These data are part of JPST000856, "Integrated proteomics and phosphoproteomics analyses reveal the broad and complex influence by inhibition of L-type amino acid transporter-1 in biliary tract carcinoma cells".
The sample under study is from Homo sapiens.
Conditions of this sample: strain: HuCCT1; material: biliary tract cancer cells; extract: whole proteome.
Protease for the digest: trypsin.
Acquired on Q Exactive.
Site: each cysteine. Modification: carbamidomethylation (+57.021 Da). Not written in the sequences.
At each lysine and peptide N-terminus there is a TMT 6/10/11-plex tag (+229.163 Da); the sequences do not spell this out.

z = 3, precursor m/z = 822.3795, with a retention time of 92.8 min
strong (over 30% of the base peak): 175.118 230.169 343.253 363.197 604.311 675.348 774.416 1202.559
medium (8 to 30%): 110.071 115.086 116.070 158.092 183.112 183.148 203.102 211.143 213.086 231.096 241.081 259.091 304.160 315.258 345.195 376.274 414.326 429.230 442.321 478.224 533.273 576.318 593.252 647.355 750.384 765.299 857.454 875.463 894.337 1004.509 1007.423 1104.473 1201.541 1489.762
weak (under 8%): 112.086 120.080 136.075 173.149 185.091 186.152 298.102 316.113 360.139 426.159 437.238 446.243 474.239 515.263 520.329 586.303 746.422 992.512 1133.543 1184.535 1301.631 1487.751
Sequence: DTSAAVTEEMPPLEGDDDTSR
ID confidence: 0.99
Not ruled out: none close
Formula: C97[13C]4H162N25[15N]O43S | Theoretical neutral mass: 2464.1114 Da | Precursor error: +2.1 ppm | Cleavages seen: 17 of 20 | Residues whose order the peaks leave open: M10-P11, G15-D16, T19-S20
Assignments: 112.086 is immonium R-NH3 | 158.092 is y1-NH3 | 175.118 is y1 | 183.148 is internal PL-CO | 203.102 is internal TE-CO | 211.143 is internal PL | 213.086 is internal TE-H2O | 230.169 is cleaved tag | 231.096 is internal TE | 241.081 is internal EE-H2O | 259.091 is internal EE | 345.195 is b1 | 360.139 is internal TEE | 363.197 is y3 | 437.238 is internal PPLE | 446.243 is b2 | 478.224 is y4 | 515.263 is b3-H2O | 533.273 is b3 | 576.318 is a4 | 586.303 is b4-H2O | 593.252 is y5 | 604.311 is b4 | 647.355 is a5 | 675.348 is b5 | 746.422 is a6 | 765.299 is y7 | 774.416 is b6 | 857.454 is b7-H2O | 875.463 is b7 | 894.337 is y8 | 1004.509 is b8 | 1007.423 is y9 | 1104.473 is y10 | 1133.543 is b9